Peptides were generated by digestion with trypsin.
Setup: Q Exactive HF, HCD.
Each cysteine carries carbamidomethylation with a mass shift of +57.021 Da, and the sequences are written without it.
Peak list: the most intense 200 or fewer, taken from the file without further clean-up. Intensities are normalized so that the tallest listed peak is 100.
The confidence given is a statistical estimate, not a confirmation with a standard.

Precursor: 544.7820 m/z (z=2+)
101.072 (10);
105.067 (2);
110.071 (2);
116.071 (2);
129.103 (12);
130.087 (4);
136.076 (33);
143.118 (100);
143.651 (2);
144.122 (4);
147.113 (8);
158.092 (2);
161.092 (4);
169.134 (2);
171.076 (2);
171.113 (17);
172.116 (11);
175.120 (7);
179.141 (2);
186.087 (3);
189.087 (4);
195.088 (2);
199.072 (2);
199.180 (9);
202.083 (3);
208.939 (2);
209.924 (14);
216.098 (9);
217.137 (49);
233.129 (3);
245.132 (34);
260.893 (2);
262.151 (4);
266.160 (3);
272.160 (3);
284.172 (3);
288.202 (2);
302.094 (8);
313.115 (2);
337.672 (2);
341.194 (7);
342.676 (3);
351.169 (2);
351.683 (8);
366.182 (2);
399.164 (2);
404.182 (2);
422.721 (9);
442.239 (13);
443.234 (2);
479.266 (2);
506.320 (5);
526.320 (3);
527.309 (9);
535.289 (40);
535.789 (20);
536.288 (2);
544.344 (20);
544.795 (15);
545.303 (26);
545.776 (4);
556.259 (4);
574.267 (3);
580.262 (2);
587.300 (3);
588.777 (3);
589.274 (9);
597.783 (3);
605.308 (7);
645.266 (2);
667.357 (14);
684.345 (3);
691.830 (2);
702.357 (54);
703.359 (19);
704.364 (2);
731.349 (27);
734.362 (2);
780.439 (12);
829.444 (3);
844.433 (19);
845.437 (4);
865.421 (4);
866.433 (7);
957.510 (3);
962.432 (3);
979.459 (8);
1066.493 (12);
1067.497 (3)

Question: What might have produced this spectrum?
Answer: MLIGSHVGM(ox)K (almost certain)

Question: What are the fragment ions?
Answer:
- imm H, 110.071
- y(1)-H2O, 129.103
- y(1)-NH3, 130.087
- y(1), 147.113
- a(2), 217.137
- b(2), 245.132
- y(6)^2, 337.672
- y(3), 351.169
- y(7)^2, 366.182
- y(8)^2, 422.721
- y(9)^2, 479.266
- y(5), 587.300
- y(7)-CH4SO, 667.357
- y(7), 731.349
- y(8)-CH4SO, 780.439
- y(8), 844.433
- y(8) isotope, 845.437
- y(9), 957.510

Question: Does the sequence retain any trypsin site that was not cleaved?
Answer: None.